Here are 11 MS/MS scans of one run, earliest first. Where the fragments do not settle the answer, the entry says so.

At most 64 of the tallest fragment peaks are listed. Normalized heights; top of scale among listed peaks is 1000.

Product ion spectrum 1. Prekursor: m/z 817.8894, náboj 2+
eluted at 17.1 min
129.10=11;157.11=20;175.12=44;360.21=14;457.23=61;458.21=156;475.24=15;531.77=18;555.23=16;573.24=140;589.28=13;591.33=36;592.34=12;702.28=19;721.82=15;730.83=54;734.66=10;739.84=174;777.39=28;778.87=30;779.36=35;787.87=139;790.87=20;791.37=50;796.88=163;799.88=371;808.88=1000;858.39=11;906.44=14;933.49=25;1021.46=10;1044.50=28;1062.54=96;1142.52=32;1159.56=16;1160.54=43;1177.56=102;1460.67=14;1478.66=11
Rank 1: RWDDERGESVVMR - very high, 99%
Chemical formula: C67H107N23O23S | Share of listed intensity explained: 67% | Taxon: Akkermansia muciniphila | Observed mass: 1633.764 Da | Residues whose order the peaks leave open: W2-D3, G7-E8, S9-M12
Fragment assignments: 157.11 (y(1)-H2O), 175.12 (y(1)), 458.21 (b(3)), 531.77 (y(9)^2), 555.23 (b(4)-H2O), 573.24 (b(4)), 589.28 (y(10)^2), 591.33 (y(5)), 702.28 (b(5)), 721.82 (b(12)-H2O^2), 730.83 (b(12)^2), 739.84 (y(12)^2), 777.39 (y(7)), 808.88 (prec-H2O^2), 858.39 (b(6)), 933.49 (y(8)), 1062.54 (y(9)), 1159.56 (y(10)-H2O), 1160.54 (y(10)-NH3), 1177.56 (y(10)), 1460.67 (b(12)), 1478.66 (y(12))

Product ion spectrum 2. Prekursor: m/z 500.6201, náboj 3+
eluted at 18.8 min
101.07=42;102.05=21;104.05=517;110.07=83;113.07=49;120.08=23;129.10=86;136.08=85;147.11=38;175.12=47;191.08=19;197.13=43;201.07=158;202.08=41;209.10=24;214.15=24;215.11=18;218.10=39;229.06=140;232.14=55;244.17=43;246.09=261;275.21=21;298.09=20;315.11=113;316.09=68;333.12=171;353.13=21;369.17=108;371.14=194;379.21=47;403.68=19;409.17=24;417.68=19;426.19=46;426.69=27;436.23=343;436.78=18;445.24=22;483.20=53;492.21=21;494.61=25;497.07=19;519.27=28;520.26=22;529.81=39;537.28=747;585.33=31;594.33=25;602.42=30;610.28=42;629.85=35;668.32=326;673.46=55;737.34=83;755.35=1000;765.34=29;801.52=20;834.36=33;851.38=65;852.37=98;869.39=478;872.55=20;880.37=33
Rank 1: QLAEGEAQATLLKK - high, 90%
Chemical formula: C65H114N18O22 | Share of listed intensity explained: 9% | Taxon: Akkermansia muciniphila | Observed mass: 1498.838 Da | Residues whose order the peaks leave open: Q1-L2, G5-E6, T10-L12
Fragment assignments: 101.07 (a(1)), 102.05 (imm(E)), 129.10 (y(1)-H2O), 147.11 (y(1)), 214.15 (a(2)), 275.21 (y(2)), 436.78 (y(8)^2), 494.61 (prec-H2O^3), 529.81 (y(10)^2), 585.33 (y(11)-H2O^2), 594.33 (y(11)^2), 602.42 (y(5)), 610.28 (b(6)-H2O), 629.85 (y(12)^2), 673.46 (y(6)), 801.52 (y(7)), 872.55 (y(8))
Likely co-fragmented peptide: MNSMTGFGR (2+), giving 175.12 (y(1)), 232.14 (y(2)), 246.09 (b(2)), 333.12 (b(3)), 379.21 (y(3)), 436.23 (y(4)), 537.28 (y(5)), 668.32 (y(6)), 755.35 (y(7)), 869.39 (y(8))

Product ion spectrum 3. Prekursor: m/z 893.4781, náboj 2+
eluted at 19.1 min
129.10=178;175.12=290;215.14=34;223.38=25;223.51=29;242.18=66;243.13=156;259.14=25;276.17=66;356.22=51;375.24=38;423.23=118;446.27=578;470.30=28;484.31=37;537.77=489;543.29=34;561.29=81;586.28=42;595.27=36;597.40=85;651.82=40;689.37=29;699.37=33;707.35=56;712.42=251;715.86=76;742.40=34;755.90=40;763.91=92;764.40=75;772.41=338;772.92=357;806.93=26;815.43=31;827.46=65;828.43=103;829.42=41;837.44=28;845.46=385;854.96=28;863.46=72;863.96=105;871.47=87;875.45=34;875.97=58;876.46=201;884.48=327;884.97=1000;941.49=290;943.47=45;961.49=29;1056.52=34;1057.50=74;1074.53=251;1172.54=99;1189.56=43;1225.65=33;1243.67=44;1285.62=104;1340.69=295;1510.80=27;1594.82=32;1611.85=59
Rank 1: LEIKLDNDQRDAVTR - very high, 99%
Chemical formula: C74H128N24O27 | Share of listed intensity explained: 84% | Taxon: Akkermansia muciniphila | Observed mass: 1784.942 Da | Residues whose order the peaks leave open: L1-E2, N7-D8, Q9-R10
Fragment assignments: 175.12 (y(1)), 215.14 (a(2)), 242.18 (internal-IK), 243.13 (b(2)), 259.14 (y(2)-NH3), 276.17 (y(2)), 356.22 (b(3)), 375.24 (y(3)), 423.23 (y(7)^2), 446.27 (y(4)), 470.30 (internal-IKLD), 484.31 (b(4)), 537.77 (y(9)^2), 543.29 (y(5)-H2O), 561.29 (y(5)), 586.28 (y(10)-H2O^2), 597.40 (b(5)), 651.82 (y(11)^2), 707.35 (y(12)-NH3^2), 712.42 (b(6)), 715.86 (y(12)^2), 755.90 (b(13)^2), 763.91 (y(13)-NH3^2), 772.41 (y(13)^2), 772.92 (y(13)^2 13C), 828.43 (y(7)-NH3), 845.46 (y(7)), 884.48 (prec-H2O^2), 884.97 (prec-NH3^2), 941.49 (b(8)), 943.47 (y(8)-NH3), 1056.52 (y(9)-H2O), 1057.50 (y(9)-NH3), 1074.53 (y(9)), 1172.54 (y(10)-NH3), 1189.56 (y(10)), 1225.65 (b(10)), 1285.62 (y(11)-NH3), 1340.69 (b(11)), 1510.80 (b(13)), 1594.82 (b(14)-NH3), 1611.85 (b(14))

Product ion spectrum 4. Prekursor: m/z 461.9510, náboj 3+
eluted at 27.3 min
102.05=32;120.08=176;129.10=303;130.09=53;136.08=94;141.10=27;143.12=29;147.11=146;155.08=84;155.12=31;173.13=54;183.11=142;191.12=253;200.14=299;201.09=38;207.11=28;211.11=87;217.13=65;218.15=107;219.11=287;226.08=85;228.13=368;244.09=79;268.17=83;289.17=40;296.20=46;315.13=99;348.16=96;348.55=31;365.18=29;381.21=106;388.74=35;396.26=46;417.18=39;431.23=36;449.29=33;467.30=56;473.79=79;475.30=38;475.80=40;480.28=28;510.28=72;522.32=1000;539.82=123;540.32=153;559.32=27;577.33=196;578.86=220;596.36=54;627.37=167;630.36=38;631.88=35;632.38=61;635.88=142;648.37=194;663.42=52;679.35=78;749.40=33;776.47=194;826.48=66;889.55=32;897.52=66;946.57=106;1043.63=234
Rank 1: LNLPGIKAPVYAK - very high, 99%
Chemical formula: C66H110N16O16 | Share of listed intensity explained: 64% | Taxon: Akkermansia muciniphila | Observed mass: 1382.831 Da | Residues whose order the peaks leave open: none
Fragment assignments: 129.10 (y(1)-H2O), 130.09 (y(1)-NH3), 136.08 (imm(Y)), 147.11 (y(1)), 155.08 (internal-PG), 200.14 (a(2)), 211.11 (b(2)-NH3), 218.15 (y(2)), 228.13 (b(2)), 268.17 (internal-LPG), 289.17 (y(5)^2), 348.55 (y(10)^3), 381.21 (y(3)), 388.74 (y(7)^2), 396.26 (internal-PGIK), 431.23 (internal-APVY), 467.30 (internal-PGIKA), 473.79 (y(9)^2), 480.28 (y(4)), 522.32 (y(10)^2), 577.33 (y(5)), 578.86 (y(11)^2), 627.37 (y(12)-NH3^2), 635.88 (y(12)^2), 648.37 (y(6)), 776.47 (y(7)), 889.55 (y(8)), 946.57 (y(9)), 1043.63 (y(10))

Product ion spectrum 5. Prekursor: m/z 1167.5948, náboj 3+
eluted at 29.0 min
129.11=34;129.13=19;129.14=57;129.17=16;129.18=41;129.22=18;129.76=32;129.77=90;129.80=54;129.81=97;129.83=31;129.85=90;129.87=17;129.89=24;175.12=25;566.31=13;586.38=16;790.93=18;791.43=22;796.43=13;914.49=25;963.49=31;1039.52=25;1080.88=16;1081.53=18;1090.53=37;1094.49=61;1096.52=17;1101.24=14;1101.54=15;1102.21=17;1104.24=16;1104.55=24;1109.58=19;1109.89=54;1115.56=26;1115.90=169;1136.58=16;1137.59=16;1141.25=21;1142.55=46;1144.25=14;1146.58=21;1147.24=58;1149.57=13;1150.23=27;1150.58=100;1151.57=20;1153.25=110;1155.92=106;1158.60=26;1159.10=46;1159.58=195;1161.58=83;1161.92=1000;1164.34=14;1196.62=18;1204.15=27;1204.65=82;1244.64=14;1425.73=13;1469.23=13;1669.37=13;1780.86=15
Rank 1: SREVGTWYDRIQSVNERPPQPPRGELFMR - low, 60%
Observed mass: 3499.763 Da
Fragment assignments: 175.12 (y(1)), 566.31 (y(4)), 790.93 (y(13)^2), 791.43 (y(13)^2 13C), 1094.49 (b(9)), 1161.92 (prec-NH3^3), 1204.15 (y(20)^2)

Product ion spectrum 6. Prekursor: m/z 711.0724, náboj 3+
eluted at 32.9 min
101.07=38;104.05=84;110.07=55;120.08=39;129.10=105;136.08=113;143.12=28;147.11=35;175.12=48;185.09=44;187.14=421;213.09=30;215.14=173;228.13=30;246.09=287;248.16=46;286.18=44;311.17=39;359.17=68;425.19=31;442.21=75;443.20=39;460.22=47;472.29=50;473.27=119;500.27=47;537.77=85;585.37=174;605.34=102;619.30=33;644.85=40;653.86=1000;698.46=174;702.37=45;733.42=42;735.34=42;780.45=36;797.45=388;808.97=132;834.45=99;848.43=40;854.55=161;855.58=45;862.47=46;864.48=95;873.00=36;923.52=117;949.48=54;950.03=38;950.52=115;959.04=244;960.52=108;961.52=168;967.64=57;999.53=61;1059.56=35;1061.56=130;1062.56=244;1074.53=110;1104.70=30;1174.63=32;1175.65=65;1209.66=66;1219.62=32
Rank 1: TIATQGNLNNHIGVPLSILR - high, 95%
Chemical formula: C93H159N29O28 | Share of listed intensity explained: 30% | Taxon: Akkermansia muciniphila | Observed mass: 2130.195 Da | Residues whose order the peaks leave open: T1-I2, N7-N10, G13-V14, P15-L19
Fragment assignments: 101.07 (imm(Q)), 110.07 (imm(H)), 175.12 (y(1)), 187.14 (a(2)), 215.14 (b(2)), 286.18 (b(3)), 698.46 (y(6)), 780.45 (y(14)^2), 808.97 (y(15)^2), 854.55 (y(8)), 864.48 (y(16)-NH3^2), 873.00 (y(16)^2), 923.52 (y(17)^2), 950.03 (y(18)-H2O^2), 950.52 (y(18)-NH3^2), 959.04 (y(18)^2), 967.64 (y(9)), 1104.70 (y(10))
Likely co-fragmented peptide: MNITYPDLPISR (2+), giving 246.09 (b(2)), 359.17 (b(3)), 460.22 (b(4)), 472.29 (y(4)), 585.37 (y(5)), 797.45 (y(7)), 960.52 (y(8)), 1061.56 (y(9))

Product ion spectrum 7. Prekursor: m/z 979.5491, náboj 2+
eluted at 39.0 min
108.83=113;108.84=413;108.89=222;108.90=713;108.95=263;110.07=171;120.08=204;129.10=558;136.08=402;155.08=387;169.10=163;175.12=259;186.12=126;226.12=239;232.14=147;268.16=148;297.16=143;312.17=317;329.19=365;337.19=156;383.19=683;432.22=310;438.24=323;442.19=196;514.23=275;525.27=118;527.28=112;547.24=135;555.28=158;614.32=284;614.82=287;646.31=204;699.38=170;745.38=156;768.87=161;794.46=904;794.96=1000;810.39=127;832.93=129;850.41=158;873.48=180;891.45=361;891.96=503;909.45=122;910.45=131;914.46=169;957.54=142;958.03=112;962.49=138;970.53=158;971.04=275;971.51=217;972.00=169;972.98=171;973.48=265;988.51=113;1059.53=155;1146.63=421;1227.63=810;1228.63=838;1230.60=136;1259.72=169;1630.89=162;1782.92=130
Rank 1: AIADATRLPIMLYSIPGR - high, 90%
Chemical formula: C88H148N24O24S | Share of listed intensity explained: 27% | Taxon: Akkermansia muciniphila | Observed mass: 1957.084 Da | Residues whose order the peaks leave open: A1-D4, A5-R7, P9-I15
Fragment assignments: 136.08 (imm(Y)), 175.12 (y(1)), 232.14 (y(2)), 268.16 (internal-IPG), 312.17 (y(3)-NH3), 329.19 (y(3)), 525.27 (b(6)-H2O), 699.38 (b(7)), 794.46 (y(14)^2), 794.96 (y(14)^2 13C), 971.04 (prec-NH3^2), 1146.63 (y(10)), 1259.72 (y(11))

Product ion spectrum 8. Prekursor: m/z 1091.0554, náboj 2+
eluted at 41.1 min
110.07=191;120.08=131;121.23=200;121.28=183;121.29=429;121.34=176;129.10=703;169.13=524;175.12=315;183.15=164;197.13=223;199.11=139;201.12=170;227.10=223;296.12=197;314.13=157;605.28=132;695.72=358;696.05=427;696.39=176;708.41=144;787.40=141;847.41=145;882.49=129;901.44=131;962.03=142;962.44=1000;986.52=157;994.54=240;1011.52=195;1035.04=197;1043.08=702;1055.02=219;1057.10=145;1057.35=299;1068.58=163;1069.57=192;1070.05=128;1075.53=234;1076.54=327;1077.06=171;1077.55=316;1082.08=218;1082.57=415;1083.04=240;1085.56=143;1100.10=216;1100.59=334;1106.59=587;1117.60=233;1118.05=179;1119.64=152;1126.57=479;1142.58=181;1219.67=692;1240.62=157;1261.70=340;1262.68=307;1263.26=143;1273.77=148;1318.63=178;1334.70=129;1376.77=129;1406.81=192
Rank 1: FWRDLEDIPATEVFSVTR - high, 90%
Chemical formula: C100H149N25O30 | Share of listed intensity explained: 21% | Taxon: Akkermansia muciniphila | Observed mass: 2180.096 Da | Residues whose order the peaks leave open: F1-D4, L5-E6, P9-E12, V13-T17
Fragment assignments: 120.08 (imm(F)), 175.12 (y(1)), 605.28 (b(4)), 708.41 (y(6)), 847.41 (b(6)), 962.44 (b(7)), 1075.53 (b(8)), 1106.59 (y(10)), 1219.67 (y(11)), 1334.70 (y(12))

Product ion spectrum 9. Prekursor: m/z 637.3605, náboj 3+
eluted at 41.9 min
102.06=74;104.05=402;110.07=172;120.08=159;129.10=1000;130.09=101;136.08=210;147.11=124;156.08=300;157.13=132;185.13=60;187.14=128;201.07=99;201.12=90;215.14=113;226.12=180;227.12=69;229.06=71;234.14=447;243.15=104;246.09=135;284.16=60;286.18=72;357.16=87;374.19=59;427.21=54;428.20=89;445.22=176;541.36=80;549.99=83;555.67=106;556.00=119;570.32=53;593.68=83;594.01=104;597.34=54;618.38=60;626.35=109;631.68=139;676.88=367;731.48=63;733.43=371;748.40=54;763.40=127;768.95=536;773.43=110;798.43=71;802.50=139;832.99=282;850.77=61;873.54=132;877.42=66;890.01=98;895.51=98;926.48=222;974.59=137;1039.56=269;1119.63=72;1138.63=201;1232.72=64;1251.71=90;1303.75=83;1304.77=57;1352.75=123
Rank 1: MNKAITLVIYRMLESK - very high, 99%
Chemical formula: C85H148N22O23S2 | Share of listed intensity explained: 71% | Taxon: Akkermansia muciniphila | Observed mass: 1909.060 Da | Residues whose order the peaks leave open: Y10-R11, M12-E14
Fragment assignments: 102.06 (imm(E)), 104.05 (imm(M)), 129.10 (y(1)-H2O), 130.09 (y(1)-NH3), 136.08 (imm(Y)), 147.11 (y(1)), 157.13 (internal-AI-CO), 185.13 (internal-AI), 187.14 (internal-IT-CO), 215.14 (internal-IT), 229.06 (b(2)-NH3), 234.14 (y(2)), 243.15 (internal-NK), 246.09 (b(2)), 286.18 (internal-AIT), 357.16 (b(3)-NH3), 374.19 (b(3)), 427.21 (b(4)-H2O), 428.20 (b(4)-NH3), 445.22 (b(4)), 555.67 (y(14)^3), 556.00 (y(14)^3 13C), 593.68 (y(15)^3), 594.01 (y(15)^3 13C), 631.68 (prec-NH3^3), 676.88 (y(11)^2), 733.43 (y(12)^2), 768.95 (y(13)^2), 832.99 (y(14)^2), 890.01 (y(15)^2), 926.48 (y(7)), 1039.56 (y(8)), 1138.63 (y(9)), 1251.71 (y(10)), 1303.75 (b(11)), 1352.75 (y(11))

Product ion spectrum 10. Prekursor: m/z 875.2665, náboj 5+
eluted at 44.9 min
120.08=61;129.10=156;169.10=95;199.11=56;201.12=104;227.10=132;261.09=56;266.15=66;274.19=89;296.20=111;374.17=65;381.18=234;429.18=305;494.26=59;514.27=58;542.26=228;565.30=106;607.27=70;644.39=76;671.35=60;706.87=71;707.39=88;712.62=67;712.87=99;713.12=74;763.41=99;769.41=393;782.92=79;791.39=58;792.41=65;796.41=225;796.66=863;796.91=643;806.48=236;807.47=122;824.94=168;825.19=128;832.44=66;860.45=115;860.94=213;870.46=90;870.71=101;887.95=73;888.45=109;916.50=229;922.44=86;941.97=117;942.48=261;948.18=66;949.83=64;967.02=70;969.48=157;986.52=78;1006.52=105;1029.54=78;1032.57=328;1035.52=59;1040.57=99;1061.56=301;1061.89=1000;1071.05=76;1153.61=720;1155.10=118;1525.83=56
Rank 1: KLPPEAAVPEPPADIPAMEIPEFTPAVHAGLWENLPKPFR - high, 90%
Chemical formula: C205H311N49O55S | Share of listed intensity explained: 34% | Taxon: Akkermansia muciniphila | Observed mass: 4371.296 Da | Residues whose order the peaks leave open: K1-V8, P9-E10, P11-D14, P16-I20, P21-E22, P25-V27, H28-L35, P36-R40
Fragment assignments: 120.08 (imm(F)), 266.15 (internal-PPA), 374.17 (internal-MEI), 381.18 (internal-PPAD), 429.18 (internal-PAME), 494.26 (internal-PPADI), 542.26 (internal-PAMEI), 607.27 (internal-PEPPAD), 644.39 (y(5)), 706.87 (b(14)^2), 763.41 (b(15)^2), 769.41 (y(20)^3), 782.92 (y(13)^2), 806.48 (b(8)), 916.50 (y(16)^2), 949.83 (y(25)^3), 967.02 (y(17)^2), 1032.57 (b(10)), 1040.57 (y(18)^2), 1153.61 (y(20)^2), 1525.83 (b(15))

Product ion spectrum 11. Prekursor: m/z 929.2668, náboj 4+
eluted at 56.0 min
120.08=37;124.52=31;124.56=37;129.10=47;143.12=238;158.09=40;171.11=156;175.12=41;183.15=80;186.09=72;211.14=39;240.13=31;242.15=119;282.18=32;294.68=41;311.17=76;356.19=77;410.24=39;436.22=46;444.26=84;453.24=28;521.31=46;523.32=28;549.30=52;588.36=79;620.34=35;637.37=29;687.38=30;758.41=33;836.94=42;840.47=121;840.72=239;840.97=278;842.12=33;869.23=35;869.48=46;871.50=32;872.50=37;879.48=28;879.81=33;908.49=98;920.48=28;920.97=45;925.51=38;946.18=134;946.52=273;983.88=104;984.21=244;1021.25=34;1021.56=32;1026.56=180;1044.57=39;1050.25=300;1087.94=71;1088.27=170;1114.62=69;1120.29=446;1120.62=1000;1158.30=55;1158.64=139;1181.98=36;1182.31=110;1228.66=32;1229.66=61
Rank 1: GIANPIAQILSLSMLLRYSLGEKTAADAIDSAVRR - high, 90%
Chemical formula: C162H277N47O50S | Share of listed intensity explained: 75% | Taxon: Akkermansia muciniphila | Observed mass: 3713.038 Da | Residues whose order the peaks leave open: G1-I2, L12-E22, K23-D27, A28-D30, S31-R34
Fragment assignments: 143.12 (a(2)), 158.09 (y(1)-NH3), 171.11 (b(2)), 175.12 (y(1)), 183.15 (internal-PI-CO), 186.09 (internal-AN), 211.14 (internal-PI), 242.15 (b(3)), 282.18 (internal-PIA), 294.68 (y(5)^2), 356.19 (b(4)), 410.24 (internal-PIAQ), 436.22 (b(5)-NH3), 444.26 (y(8)^2), 453.24 (b(5)), 523.32 (internal-PIAQI), 549.30 (b(6)-NH3), 588.36 (y(5)), 620.34 (b(7)-NH3), 637.37 (b(7)), 687.38 (y(13)^2), 879.48 (y(24)^3), 908.49 (y(25)^3), 946.18 (y(26)^3), 946.52 (y(26)^3 13C), 983.88 (y(27)^3), 984.21 (y(27)^3 13C), 1026.56 (y(28)^3), 1050.25 (y(29)^3), 1087.94 (y(30)^3), 1088.27 (y(30)^3 13C), 1120.29 (y(31)^3), 1120.62 (y(31)^3 13C), 1158.30 (y(32)^3), 1158.64 (y(32)^3 13C), 1181.98 (y(33)^3), 1182.31 (y(33)^3 13C)

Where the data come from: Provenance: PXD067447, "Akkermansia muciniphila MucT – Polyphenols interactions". This one is from Akkermansia muciniphila ATCC BAA-835. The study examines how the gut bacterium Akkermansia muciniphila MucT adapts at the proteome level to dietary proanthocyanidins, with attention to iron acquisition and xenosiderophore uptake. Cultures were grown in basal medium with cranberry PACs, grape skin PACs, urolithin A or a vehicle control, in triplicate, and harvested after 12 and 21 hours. The sample: strain: MucT (ATCC BAA-835); material: cells; medium: basal medium; treatment: vehicle control; time: 21 h. Enzyme: trypsin. Peptides were fragmented with HCD and the spectra were recorded on Orbitrap Exploris 480.